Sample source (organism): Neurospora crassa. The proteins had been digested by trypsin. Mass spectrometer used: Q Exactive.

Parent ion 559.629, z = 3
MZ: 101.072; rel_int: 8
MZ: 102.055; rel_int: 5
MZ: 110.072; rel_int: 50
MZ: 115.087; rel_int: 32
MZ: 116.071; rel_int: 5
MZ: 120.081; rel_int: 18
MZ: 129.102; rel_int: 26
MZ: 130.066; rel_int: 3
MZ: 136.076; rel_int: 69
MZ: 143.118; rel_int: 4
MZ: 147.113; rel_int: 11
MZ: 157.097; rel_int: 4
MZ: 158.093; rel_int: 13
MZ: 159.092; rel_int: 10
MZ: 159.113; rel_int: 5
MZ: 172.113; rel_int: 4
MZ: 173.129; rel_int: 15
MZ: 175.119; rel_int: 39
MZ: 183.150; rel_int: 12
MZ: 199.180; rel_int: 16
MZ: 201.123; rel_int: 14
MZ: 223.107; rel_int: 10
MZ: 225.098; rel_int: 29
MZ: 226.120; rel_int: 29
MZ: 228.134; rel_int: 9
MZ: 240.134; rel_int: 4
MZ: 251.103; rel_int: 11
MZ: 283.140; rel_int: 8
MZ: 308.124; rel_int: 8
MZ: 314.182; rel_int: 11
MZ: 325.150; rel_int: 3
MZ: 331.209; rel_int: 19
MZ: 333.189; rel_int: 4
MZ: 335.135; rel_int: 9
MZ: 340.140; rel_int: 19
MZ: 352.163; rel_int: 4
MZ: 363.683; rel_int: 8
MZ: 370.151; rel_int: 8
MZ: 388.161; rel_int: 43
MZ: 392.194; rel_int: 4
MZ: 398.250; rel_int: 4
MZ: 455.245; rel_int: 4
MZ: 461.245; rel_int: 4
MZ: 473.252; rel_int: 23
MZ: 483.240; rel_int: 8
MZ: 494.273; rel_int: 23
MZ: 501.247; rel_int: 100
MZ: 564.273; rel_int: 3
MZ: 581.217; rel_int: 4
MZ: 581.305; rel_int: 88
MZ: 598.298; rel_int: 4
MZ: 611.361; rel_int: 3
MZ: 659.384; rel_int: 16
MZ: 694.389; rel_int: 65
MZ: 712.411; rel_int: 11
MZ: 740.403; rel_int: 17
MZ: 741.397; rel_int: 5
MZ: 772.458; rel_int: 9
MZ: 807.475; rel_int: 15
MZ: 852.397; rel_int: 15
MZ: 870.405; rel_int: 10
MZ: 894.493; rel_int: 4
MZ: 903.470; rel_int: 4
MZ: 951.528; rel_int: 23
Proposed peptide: HSYIPQGSLISYGVR
Estimated probability: 99%
Alternatives: n/a
Mods: none; Formula: C76H117N21O22; Share of listed intensity explained: 75%; Cleavages seen: 12 of 14; Protein's organism: Neurospora crassa; Stretches of unproven order: H1-S2, G13-V14
Fragment matches:
101.072  imm. Q
110.072  imm. H
129.102  internal-GV-CO
136.076  imm. Y
157.097  internal-GV
158.093  y1-NH3
173.129  internal-SL-CO
175.119  y1
201.123  internal-SL
223.107  internal-SY-CO
225.098  b2
226.120  internal-PQ
251.103  internal-SY
283.140  internal-PQG
308.124  internal-SYG
314.182  y3-NH3
331.209  y3
363.683  b6(2+)
370.151  b3-H2O
388.161  b3
392.194  b7(2+)
473.252  a4
483.240  b4-H2O
494.273  y4
501.247  b4
564.273  y5-NH3
581.305  y5
598.298  b5
694.389  y6
807.475  y7
852.397  b8-H2O
870.405  b8
951.528  y9